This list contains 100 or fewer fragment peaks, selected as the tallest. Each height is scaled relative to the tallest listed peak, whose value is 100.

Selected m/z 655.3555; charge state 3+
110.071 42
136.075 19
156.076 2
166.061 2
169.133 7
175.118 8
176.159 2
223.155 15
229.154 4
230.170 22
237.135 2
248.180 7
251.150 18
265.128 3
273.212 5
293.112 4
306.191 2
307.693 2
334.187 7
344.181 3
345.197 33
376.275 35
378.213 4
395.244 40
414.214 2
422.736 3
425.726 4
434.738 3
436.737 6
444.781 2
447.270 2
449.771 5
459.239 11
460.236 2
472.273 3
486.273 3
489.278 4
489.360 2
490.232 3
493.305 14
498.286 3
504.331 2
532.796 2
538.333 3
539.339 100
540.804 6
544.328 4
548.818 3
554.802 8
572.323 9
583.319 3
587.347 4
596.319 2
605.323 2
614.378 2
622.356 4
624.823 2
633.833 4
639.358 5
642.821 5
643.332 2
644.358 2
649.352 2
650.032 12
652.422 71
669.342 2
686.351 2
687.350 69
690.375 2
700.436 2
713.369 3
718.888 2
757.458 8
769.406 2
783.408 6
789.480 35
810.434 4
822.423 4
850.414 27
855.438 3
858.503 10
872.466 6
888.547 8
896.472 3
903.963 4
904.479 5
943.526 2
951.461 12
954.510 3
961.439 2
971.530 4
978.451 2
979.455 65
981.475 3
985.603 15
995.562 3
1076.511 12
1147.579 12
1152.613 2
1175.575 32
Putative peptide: [+229.1629]-N[+0.9840]NIDYEPVHLYK[+229.1629] - firm, 99%
Molecular formula: C85[13C]8H140N18[15N]2O26; Monoisotopic mass: 1963.0457 Da; Share of listed intensity explained: 77%; Bonds covered: 11 of 11; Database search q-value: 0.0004; Order not shown by the fragments: none
Fragment ions: y1 (376.275), y2 (539.339), y3 (652.422), y4 (789.480), y4^2+ (395.244), y5 (888.547), y5^2+ (444.781), y6 (985.603), y6^2+ (493.305), y8^2+ (639.358), y11^2+ (810.434), b1 (345.197), b2 (459.239), b3 (572.323), b4 (687.350), b5 (850.414), b6 (979.455), b7 (1076.511), b8 (1175.575), b10^2+ (713.369), y7-H2O^2+ (548.818), b4-H2O (669.342), b6-H2O (961.439), a3 (544.328), a5 (822.423), a6 (951.461), a8 (1147.579), parent-H2O^3+ (649.352), int(HL-CO) (223.155), int(VH) (237.135), int(HL) (251.150), int(YE) (293.112), int(PVH) (334.187), int(HLY) (414.214), int(PVHL) (447.270), imm(H) (110.071), imm(Y) (136.075), whole tag (230.170)

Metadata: The study's record names Homo sapiens and Mus musculus. Sample details: method: TMT isobaric labelling, high pH reversed-phase fractionation, nanoLC-MS/MS DDA; fraction: fraction 10. Protein cleavage by trypsin. Fragmentation by HCD.